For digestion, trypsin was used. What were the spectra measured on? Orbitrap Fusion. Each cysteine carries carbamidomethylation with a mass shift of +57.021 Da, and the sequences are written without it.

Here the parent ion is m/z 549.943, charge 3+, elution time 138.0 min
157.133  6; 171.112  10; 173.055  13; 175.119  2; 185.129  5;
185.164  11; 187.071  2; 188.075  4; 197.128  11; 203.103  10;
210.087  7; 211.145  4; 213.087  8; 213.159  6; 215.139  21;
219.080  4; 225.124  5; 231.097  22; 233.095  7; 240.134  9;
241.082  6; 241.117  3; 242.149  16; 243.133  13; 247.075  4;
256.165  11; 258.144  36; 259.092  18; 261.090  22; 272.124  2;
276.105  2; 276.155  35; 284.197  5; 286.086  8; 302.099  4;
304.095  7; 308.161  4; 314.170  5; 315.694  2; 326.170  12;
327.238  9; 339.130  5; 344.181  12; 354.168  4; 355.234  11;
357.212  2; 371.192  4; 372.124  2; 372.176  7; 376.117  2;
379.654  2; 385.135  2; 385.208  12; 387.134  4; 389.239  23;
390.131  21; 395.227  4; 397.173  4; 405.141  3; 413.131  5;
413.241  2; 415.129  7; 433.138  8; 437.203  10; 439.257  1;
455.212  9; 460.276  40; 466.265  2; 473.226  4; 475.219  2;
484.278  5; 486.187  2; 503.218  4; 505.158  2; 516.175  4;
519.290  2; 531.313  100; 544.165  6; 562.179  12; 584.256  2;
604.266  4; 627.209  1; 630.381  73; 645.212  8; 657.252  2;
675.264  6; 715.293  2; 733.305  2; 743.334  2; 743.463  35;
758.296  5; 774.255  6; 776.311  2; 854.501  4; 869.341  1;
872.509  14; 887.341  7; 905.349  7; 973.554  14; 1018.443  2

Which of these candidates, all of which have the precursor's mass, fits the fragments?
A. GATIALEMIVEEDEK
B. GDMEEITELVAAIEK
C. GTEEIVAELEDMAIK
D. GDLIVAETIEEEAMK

Answer: B

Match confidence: near certain, 99%
Fragment assignments:
157.133: AI-CO internal
171.112: VA internal
173.055: b2+
185.129: AI internal
185.164: LV-CO internal
197.128: IT-H2O internal
203.103: TE-CO internal
213.087: TE-H2O internal
213.159: LV internal
215.139: IT internal
219.080: DM-CO internal
225.124: EI-H2O internal
231.097: TE internal
233.095: ME-CO internal
241.082: EE-H2O internal
242.149: VAA internal
243.133: EI internal
247.075: DM internal
256.165: AAI internal
258.144: y2-H2O+
259.092: EE internal
261.090: ME internal
276.155: y2+
284.197: LVA internal
286.086: b3-H2O+
304.095: b3+
314.170: AIE internal
315.694: y6++
326.170: EIT-H2O internal
344.181: EIT internal
354.168: EEI-H2O internal
355.234: LVAA internal
372.124: MEE-H2O internal
372.176: EEI internal
376.117: DME internal
385.208: AAIE internal
389.239: y3+
390.131: MEE internal
405.141: a4+
413.241: ELVA internal
415.129: b4-H2O+
433.138: b4+
460.276: y4+
473.226: EEIT internal
503.218: MEEI internal
505.158: DMEE internal
531.313: y5+
544.165: b5-H2O+
562.179: b5+
630.381: y6+
657.252: b6-H2O+
675.264: b6+
743.463: y7+
758.296: b7-H2O+
776.311: b7+
854.501: y8-H2O+
872.509: y8+
887.341: b8-H2O+
905.349: b8+
973.554: y9+
1018.443: b9+